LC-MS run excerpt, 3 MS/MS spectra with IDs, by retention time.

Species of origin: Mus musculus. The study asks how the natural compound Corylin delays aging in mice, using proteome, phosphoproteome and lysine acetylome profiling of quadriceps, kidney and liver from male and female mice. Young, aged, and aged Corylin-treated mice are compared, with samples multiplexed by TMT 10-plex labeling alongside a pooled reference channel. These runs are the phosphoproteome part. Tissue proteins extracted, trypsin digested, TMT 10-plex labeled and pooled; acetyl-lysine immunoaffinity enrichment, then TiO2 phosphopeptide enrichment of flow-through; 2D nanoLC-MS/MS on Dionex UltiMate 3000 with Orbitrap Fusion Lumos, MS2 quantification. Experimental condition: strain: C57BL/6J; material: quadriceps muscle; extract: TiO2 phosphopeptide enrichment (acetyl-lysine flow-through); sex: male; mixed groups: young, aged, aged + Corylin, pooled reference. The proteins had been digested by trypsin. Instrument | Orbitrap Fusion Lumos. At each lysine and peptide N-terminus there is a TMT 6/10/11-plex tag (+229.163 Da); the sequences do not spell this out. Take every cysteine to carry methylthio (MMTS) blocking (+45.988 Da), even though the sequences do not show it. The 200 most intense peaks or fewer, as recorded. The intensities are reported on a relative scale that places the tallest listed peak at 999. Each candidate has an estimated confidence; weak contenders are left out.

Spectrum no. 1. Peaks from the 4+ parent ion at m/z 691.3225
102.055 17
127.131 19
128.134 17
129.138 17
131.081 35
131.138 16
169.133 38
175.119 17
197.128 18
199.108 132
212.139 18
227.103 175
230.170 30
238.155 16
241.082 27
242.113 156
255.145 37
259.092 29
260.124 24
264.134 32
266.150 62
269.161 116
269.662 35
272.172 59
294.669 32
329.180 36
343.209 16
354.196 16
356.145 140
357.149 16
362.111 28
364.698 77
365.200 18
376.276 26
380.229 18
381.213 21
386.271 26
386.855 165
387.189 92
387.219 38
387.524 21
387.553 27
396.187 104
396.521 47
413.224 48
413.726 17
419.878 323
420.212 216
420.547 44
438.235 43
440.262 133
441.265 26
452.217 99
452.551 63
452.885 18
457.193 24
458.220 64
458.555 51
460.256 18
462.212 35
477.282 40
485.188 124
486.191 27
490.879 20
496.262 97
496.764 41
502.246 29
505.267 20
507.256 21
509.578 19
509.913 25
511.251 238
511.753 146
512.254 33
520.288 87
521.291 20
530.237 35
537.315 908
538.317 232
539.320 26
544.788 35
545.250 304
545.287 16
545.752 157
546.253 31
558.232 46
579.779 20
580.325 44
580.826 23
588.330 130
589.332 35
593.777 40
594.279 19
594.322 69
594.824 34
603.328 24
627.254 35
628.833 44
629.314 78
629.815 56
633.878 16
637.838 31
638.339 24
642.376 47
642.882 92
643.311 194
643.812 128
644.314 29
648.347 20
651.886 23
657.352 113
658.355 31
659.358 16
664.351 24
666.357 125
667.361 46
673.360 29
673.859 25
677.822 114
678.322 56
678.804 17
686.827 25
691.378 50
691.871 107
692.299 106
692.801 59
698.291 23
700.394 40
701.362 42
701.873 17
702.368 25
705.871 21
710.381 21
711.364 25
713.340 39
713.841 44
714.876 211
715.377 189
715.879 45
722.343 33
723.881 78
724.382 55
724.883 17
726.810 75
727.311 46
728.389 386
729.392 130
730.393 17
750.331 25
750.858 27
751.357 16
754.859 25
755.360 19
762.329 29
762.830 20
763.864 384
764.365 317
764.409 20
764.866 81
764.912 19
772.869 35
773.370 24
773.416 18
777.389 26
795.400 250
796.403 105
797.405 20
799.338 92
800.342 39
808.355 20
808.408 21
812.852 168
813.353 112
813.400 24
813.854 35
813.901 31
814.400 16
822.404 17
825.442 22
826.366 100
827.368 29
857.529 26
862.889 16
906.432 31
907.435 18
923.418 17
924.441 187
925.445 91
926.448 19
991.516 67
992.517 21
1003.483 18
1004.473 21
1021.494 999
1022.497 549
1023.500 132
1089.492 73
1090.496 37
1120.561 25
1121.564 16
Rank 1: RSDS(+79.97)APPS(+79.97)PVSATVPEEEPPAPR
Probability: 98%
Other contenders: none found
Protein's organism: Mus musculus
Fragment ions:
* 175.12 = y1
* 272.17 = y2
* 343.21 = y3
* 440.26 = y4
* 537.32 = y5
* 269.16 = y5++
* 666.36 = y6
* 795.40 = y7
* 924.44 = y8
* 1021.49 = y9
* 511.25 = y9++
* 1120.56 = y10
* 1004.47 = y19++
* 386.27 = b1
* 588.33 = b3
* 294.67 = b3++
* 826.37 = b5
* 923.42 = b6
* 462.21 = b6++
* 255.15 = y2-NH3
* 520.29 = y5-NH3
* 648.35 = y6-H2O
* 777.39 = y7-H2O
* 906.43 = y8-H2O
* 1003.48 = y9-H2O
* 502.25 = y9-H2O++
* 657.35 = b4-H3PO4
* 329.18 = b4-H3PO4++
* 728.39 = b5-H3PO4
* 808.36 = b5-H2O
* 364.70 = b5-H3PO4++
* 825.44 = b6-H3PO4
* 413.22 = b6-H3PO4++
* 1089.49 = b8-H3PO4
* 545.25 = b8-H3PO4++
* 593.78 = b9-H3PO4++
* 643.31 = b10-H3PO4++
* 726.81 = b11-H2O++
* 722.34 = b12-H3PO4++
* 762.33 = b12-H2O++
* 772.87 = b13-H3PO4++
* 812.85 = b13-H2O++
* 822.40 = b14-H3PO4++
* 169.13 = internal-PV-CO
* 197.13 = internal-PV
* 199.11 = internal-PE-CO
* 227.10 = internal-PE
* 241.08 = internal-EE-H2O
* 242.11 = internal-SAT-H2O
* 259.09 = internal-EE
* 260.12 = internal-SAT
* 266.15 = internal-APP
* 356.15 = internal-PEE
* 362.11 = internal-PPS(+79.97)
* 485.19 = internal-PEEE
* 558.23 = internal-PPS(+79.97)PV
* 102.06 = immonium E
* 230.17 = tag ion
* 127.13 = tag reporter
* 128.13 = tag reporter
* 129.14 = tag reporter
* 131.14 = tag reporter
* 269.66 = y5++ isotope
* 357.15 = internal-PEE isotope
* 365.20 = b5-H3PO4++ isotope
* 413.73 = b6-H3PO4++ isotope
* 441.27 = y4 isotope
* 486.19 = internal-PEEE isotope
* 511.75 = y9++ isotope
* 512.25 = y9++ 2nd isotope
* 521.29 = y5-NH3 isotope
* 538.32 = y5 isotope
* 539.32 = y5 2nd isotope
* 545.75 = b8-H3PO4++ isotope
* 546.25 = b8-H3PO4++ 2nd isotope
* 589.33 = b3 isotope
* 594.28 = b9-H3PO4++ isotope
* 643.81 = b10-H3PO4++ isotope
* 644.31 = b10-H3PO4++ 2nd isotope
* 658.36 = b4-H3PO4 isotope
* 659.36 = b4-H3PO4 2nd isotope
* 667.36 = y6 isotope
* 727.31 = b11-H2O++ isotope
* 729.39 = b5-H3PO4 isotope
* 730.39 = b5-H3PO4 2nd isotope
* 762.83 = b12-H2O++ isotope
* 773.37 = b13-H3PO4++ isotope
* 796.40 = y7 isotope
* 797.41 = y7 2nd isotope
* 813.35 = b13-H2O++ isotope
* 813.85 = b13-H2O++ 2nd isotope
* 827.37 = b5 isotope
* 907.44 = y8-H2O isotope
* 925.45 = y8 isotope
* 926.45 = y8 2nd isotope
* 1022.50 = y9 isotope
* 1023.50 = y9 2nd isotope
* 1090.50 = b8-H3PO4 isotope
* 1121.56 = y10 isotope

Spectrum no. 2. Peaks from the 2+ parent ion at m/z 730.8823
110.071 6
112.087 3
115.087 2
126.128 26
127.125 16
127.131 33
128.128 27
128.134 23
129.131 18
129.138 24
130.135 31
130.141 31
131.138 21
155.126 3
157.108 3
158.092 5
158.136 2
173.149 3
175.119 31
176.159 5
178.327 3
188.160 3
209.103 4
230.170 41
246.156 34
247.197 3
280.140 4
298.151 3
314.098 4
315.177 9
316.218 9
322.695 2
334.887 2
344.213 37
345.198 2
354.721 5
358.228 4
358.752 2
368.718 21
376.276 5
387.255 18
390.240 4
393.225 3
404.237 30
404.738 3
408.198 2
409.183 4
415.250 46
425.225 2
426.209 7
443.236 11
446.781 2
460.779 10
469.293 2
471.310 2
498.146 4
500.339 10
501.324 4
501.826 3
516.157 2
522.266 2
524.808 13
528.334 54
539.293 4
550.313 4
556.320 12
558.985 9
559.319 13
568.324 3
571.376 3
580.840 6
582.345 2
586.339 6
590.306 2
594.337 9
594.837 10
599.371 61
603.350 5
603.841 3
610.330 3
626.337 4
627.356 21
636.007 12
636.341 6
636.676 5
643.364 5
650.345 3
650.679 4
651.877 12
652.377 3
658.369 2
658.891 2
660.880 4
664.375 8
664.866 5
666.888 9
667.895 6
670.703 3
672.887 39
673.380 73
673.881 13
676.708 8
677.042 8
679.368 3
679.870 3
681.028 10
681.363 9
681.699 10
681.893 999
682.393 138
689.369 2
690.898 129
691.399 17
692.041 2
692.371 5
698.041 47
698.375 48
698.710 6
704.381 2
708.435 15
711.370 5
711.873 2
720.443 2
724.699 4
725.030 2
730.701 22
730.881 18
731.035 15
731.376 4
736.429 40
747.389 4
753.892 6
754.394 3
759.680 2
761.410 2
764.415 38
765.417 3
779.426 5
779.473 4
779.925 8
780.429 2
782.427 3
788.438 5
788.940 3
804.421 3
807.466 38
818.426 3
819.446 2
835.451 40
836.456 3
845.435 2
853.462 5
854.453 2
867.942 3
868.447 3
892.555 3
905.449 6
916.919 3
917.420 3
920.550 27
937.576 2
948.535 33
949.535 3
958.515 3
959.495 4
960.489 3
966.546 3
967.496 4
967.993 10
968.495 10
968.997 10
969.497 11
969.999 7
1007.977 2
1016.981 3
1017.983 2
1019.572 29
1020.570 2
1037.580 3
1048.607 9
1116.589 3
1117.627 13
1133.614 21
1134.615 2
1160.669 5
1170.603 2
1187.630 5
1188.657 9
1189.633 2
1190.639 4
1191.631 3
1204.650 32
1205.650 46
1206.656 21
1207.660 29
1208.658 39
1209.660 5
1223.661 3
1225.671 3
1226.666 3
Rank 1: NALAHALQS(+79.97)AR
Probability: 99%
Other contenders: none found
Fragment ions:
* 175.12 = y1
* 246.16 = y2
* 344.21 = b1
* 415.25 = b2
* 528.33 = b3
* 599.37 = b4
* 736.43 = b5
* 368.72 = b5++
* 807.47 = b6
* 404.24 = b6++
* 920.55 = b7
* 460.78 = b7++
* 1048.61 = b8
* 524.81 = b8++
* 157.11 = y1-H2O
* 158.09 = y1-NH3
* 315.18 = y3-H3PO4
* 443.24 = y4-H3PO4
* 556.32 = y5-H3PO4
* 627.36 = y6-H3PO4
* 764.42 = y7-H3PO4
* 835.45 = y8-H3PO4
* 948.54 = y9-H3PO4
* 1019.57 = y10-H3PO4
* 582.35 = b4-NH3
* 1117.63 = b9-H3PO4
* 559.32 = b9-H3PO4++
* 1188.66 = b10-H3PO4
* 594.84 = b10-H3PO4++
* 316.22 = a1
* 387.26 = a2
* 500.34 = a3
* 571.38 = a4
* 708.44 = a5
* 779.47 = a6
* 892.56 = a7
* 681.89 = parent-H3PO4++
* 730.88 = parent++
* 209.10 = internal-AH
* 280.14 = internal-AHA
* 393.23 = internal-ALAH
* 110.07 = immonium H
* 112.09 = immonium R-NH3
* 230.17 = tag ion
* 126.13 = tag reporter
* 127.13 = tag reporter
* 127.13 = tag reporter
* 128.13 = tag reporter
* 128.13 = tag reporter
* 129.13 = tag reporter
* 129.14 = tag reporter
* 130.14 = tag reporter
* 130.14 = tag reporter
* 131.14 = tag reporter
* 404.74 = b6++ isotope
* 682.39 = parent-H3PO4++ isotope
* 765.42 = y7-H3PO4 isotope
* 836.46 = y8-H3PO4 isotope
* 949.54 = y9-H3PO4 isotope
* 1020.57 = y10-H3PO4 isotope

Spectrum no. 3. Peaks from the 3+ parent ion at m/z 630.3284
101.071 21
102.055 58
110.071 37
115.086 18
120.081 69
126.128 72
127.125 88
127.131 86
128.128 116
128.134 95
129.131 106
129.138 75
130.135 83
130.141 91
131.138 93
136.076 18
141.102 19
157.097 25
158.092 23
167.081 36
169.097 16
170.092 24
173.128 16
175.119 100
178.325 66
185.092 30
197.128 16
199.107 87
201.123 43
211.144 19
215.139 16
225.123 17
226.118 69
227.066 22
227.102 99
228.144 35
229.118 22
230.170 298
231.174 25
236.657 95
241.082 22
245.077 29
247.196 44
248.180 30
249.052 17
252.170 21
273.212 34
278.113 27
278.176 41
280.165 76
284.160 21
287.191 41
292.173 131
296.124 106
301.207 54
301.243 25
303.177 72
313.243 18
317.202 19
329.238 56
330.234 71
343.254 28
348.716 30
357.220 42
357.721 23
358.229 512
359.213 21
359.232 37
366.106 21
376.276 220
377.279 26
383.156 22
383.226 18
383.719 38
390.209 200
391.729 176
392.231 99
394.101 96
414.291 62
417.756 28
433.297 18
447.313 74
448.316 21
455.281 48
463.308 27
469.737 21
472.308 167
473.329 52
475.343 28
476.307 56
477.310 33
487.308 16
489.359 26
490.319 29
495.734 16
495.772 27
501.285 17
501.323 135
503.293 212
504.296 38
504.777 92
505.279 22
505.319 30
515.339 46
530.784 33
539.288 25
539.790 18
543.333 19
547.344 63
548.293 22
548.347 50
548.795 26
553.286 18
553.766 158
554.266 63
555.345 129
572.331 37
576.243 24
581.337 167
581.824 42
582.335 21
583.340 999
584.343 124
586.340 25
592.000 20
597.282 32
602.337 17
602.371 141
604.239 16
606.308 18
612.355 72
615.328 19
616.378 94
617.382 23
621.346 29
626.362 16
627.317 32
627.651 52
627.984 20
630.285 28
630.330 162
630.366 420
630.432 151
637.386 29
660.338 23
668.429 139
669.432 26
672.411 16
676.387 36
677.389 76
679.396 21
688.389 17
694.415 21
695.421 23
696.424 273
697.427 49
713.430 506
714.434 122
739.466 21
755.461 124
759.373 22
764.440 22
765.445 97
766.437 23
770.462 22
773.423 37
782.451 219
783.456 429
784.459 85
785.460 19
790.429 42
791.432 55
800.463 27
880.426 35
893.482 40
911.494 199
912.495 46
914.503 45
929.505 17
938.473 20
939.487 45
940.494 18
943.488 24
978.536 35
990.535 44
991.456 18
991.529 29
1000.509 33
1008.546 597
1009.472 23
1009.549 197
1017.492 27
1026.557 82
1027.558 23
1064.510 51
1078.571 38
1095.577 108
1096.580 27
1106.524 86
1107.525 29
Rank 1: GAPQLSPES(+79.97)PLLSGAR
Probability: 99%
Other contenders: none found
Protein's organism: Mus musculus
Fragment ions:
* 175.12 = y1
* 303.18 = y3
* 390.21 = y4
* 503.29 = y5
* 616.38 = y6
* 713.43 = y7
* 357.22 = y7++
* 880.43 = y8
* 1009.47 = y9
* 1106.52 = y10
* 553.77 = y10++
* 597.28 = y11++
* 287.19 = b1
* 358.23 = b2
* 455.28 = b3
* 583.34 = b4
* 696.42 = b5
* 783.46 = b6
* 158.09 = y1-NH3
* 228.14 = y2-H2O
* 695.42 = y7-H2O
* 782.45 = y8-H3PO4
* 391.73 = y8-H3PO4++
* 911.49 = y9-H3PO4
* 991.46 = y9-H2O
* 1008.55 = y10-H3PO4
* 504.78 = y10-H3PO4++
* 1095.58 = y11-H3PO4
* 548.29 = y11-H3PO4++
* 679.40 = b5-NH3
* 765.45 = b6-H2O
* 1078.57 = b9-H3PO4
* 330.23 = a2
* 555.35 = a4
* 668.43 = a5
* 755.46 = a6
* 630.33 = parent+++
* 141.10 = internal-AP-CO
* 157.10 = internal-SP-CO
* 167.08 = internal-SP-H2O
* 169.10 = internal-AP
* 173.13 = internal-LS-CO
* 185.09 = internal-SP
* 199.11 = internal-PE-CO
* 201.12 = internal-LS
* 211.14 = internal-PL
* 226.12 = internal-PQ
* 227.10 = internal-PE
* 394.10 = internal-PES(+79.97)
* 604.24 = internal-PES(+79.97)PL
* 101.07 = immonium Q
* 102.06 = immonium E
* 230.17 = tag ion
* 126.13 = tag reporter
* 127.13 = tag reporter
* 127.13 = tag reporter
* 128.13 = tag reporter
* 128.13 = tag reporter
* 129.13 = tag reporter
* 129.14 = tag reporter
* 130.14 = tag reporter
* 130.14 = tag reporter
* 131.14 = tag reporter
* 231.17 = tag ion isotope
* 357.72 = y7++ isotope
* 359.23 = b2 isotope
* 392.23 = y8-H3PO4++ isotope
* 504.30 = y5 isotope
* 505.28 = y10-H3PO4++ isotope
* 548.80 = y11-H3PO4++ isotope
* 554.27 = y10++ isotope
* 584.34 = b4 isotope
* 617.38 = y6 isotope
* 669.43 = a5 isotope
* 697.43 = b5 isotope
* 714.43 = y7 isotope
* 784.46 = b6 isotope
* 785.46 = b6 2nd isotope
* 912.50 = y9-H3PO4 isotope
* 1009.55 = y10-H3PO4 isotope
* 1096.58 = y11-H3PO4 isotope
* 1107.53 = y10 isotope